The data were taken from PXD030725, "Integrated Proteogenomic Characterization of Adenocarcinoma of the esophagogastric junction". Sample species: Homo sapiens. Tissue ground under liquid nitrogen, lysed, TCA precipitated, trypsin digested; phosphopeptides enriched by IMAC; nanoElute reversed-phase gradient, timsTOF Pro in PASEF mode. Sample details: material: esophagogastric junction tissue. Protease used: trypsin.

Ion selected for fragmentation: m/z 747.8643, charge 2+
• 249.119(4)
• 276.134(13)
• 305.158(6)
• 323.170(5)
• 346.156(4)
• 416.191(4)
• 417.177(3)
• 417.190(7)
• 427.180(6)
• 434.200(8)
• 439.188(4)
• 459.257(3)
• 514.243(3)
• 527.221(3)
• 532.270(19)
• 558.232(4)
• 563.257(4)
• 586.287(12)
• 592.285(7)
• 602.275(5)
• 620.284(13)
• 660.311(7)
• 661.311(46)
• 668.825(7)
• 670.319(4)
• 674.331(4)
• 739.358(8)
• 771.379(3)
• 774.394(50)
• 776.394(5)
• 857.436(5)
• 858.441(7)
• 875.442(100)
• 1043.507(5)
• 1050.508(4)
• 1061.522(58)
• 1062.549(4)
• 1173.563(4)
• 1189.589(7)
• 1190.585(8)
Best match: GTFQWTIEEEVR (confidence 99%)
Theoretical neutral mass: 1493.7151 Da; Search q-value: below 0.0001; Neutral mass: 1493.714 Da; Residues the ladder does not order: G1-T2, E9-R12
Peak assignments: y4 (532.270), y5 (661.311), y6 (774.394), y7 (875.442), y8 (1061.522), y9 (1189.589), y10^2+ (668.825), b4 (434.200), b5 (620.284), y7-18 (857.436), y8-18 (1043.507), y9-18^2+ (586.287), y10-17^2+ (660.311), b4-18 (416.191), b4-17 (417.177), b5-18 (602.275), a5 (592.285), int(FQ) (276.134), int(TFQW) (563.257), y9 isotope (1190.585)